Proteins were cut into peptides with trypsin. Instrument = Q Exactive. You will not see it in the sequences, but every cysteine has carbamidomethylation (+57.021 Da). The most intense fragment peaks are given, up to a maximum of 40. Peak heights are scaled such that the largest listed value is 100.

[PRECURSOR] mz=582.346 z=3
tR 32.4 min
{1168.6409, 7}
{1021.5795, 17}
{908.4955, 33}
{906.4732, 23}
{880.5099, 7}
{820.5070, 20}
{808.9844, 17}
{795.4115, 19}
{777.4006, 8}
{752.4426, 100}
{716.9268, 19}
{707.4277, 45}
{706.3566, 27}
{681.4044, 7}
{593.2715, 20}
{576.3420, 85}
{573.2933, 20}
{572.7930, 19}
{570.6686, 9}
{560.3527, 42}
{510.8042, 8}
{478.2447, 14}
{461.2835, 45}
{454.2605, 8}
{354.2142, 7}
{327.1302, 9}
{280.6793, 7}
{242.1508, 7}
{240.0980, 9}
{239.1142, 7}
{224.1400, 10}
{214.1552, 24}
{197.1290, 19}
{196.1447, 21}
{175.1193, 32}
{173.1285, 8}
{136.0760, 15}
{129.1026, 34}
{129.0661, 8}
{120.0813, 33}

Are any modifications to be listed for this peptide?
Nope.

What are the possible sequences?
QLAANRGTILFVGTKR
Reliability: 0.99

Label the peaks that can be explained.
y14++ at 752.4426 | prec-H2O+++ at 576.3420 | y6 at 707.4277 | y4 at 461.2835 | y5 at 560.3527 | b9-NH3 at 908.4955 | immonium F at 120.0813 | y1 at 175.1193 | a2 at 214.1552 | y7 at 820.5070 | y13++ at 716.9268 | b8-NH3 at 795.4115 | y15++ at 808.9844 | b10-NH3 at 1021.5795 | b2-H2O at 224.1400 | b9-H2O++ at 454.2605 | b10-H2O++ at 510.8042 | y12++ at 681.4044 | y5++ at 280.6793 | y6++ at 354.2142 | b2 at 242.1508 | b11-NH3 at 1168.6409

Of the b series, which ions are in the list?
b2.